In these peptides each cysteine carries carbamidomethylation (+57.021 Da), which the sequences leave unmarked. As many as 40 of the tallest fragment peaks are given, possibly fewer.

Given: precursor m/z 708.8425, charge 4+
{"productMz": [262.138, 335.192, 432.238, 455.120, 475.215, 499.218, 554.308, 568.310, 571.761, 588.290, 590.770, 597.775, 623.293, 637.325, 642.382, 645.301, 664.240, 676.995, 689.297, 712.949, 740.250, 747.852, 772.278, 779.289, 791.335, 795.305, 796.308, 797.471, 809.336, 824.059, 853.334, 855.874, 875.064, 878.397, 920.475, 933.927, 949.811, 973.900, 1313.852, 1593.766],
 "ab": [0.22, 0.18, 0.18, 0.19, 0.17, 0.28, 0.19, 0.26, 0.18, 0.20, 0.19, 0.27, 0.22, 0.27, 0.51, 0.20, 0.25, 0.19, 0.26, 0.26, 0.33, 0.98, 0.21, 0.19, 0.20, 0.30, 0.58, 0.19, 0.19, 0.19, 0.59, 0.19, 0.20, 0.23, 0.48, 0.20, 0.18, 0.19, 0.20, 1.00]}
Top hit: TFDCRDVVFVVGEGEDHDIPIGIDK 90%
PTMs: only the fixed ones; Intensity explained: 28%; Backbone bonds with an ion: 6 of 24; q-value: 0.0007; Protein match: Peptidyl-prolyl cis-trans isomerase FKBP5 (Fkbp5, Q64378); Species: Mus musculus; Precursor neutral mass: 2831.341 Da; Order not fixed by the main ion series: T1-D6, V7-V10, G12-I19, P20-I21, G22-I23, D24-K25
Ion assignments: 262.138 is y2 | 432.238 is y4 | 642.382 is y6 | 747.852 is y14^2 | 1593.766 is y15 | 795.305 is b6

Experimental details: The specimen is from Mus musculus. Sample conditions: material: sperm from caudal epididymis; time: 8 weeks old; multiplexed genotypes: Tmem232 knockout and wild type. Proteins were subjected to digestion with trypsin. Instrument | timsTOF Pro. These are deconvoluted peaks, so an ion of higher charge, the precursor included, can appear at its 1+ m/z.